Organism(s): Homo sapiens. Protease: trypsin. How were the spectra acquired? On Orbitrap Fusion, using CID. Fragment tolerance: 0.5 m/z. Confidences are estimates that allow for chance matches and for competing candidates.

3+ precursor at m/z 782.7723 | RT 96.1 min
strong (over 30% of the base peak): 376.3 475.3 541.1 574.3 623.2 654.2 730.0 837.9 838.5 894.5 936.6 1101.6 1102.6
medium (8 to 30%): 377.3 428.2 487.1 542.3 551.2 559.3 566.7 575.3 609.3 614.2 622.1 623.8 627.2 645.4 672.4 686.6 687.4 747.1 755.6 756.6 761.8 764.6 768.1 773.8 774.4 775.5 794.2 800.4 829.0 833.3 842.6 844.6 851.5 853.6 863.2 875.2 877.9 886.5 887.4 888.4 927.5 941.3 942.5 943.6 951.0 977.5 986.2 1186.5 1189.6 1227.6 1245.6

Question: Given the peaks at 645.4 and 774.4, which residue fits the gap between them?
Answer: The two peaks differ by 129.0; this matches glutamate (E), residue mass 129.0.

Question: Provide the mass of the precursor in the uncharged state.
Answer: (m/z − 1.00728) × 3 = 2345.295 Da.

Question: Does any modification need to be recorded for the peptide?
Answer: Yes. The peptide carries the following: a TMT 6/10/11-plex tag on K9 and a TMT 6/10/11-plex tag on K17.

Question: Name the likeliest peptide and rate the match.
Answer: EGMQLISEK[+229.1629]PETEAVVK[+229.1629] - very strong

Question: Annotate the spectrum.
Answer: {"y1+": 376.3, "y1+ M+1": 377.3, "y2+": 475.3, "b5-H2O+": 541.1, "y8++": 551.2, "b5+ or y11+++": 559.3, "y3+": 574.3, "y3+ M+1": 575.3, "b9++": 623.2, "y4+": 645.4, "b6-H2O+": 654.2, "b6+ or b10++": 672.4, "y9++": 730.0, "y5+": 774.4, "y11++": 837.9, "b13-H2O++": 842.6, "b13++": 851.5, "b14-H2O++": 877.9, "y12++": 894.5, "b15-H2O++": 927.5, "b15++": 936.6, "y13++": 951.0, "b16++": 986.2, "y8+": 1101.6, "y8+ M+1": 1102.6, "b9-H2O+": 1227.6, "b9+": 1245.6}

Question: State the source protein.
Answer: Spectrin beta chain, non-erythrocytic 1 (SPTBN1, Q01082), residues 1336 to 1352.

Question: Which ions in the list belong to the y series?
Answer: y1, y2, y3, y4, y5, y8, y9, y11, y12 and y13.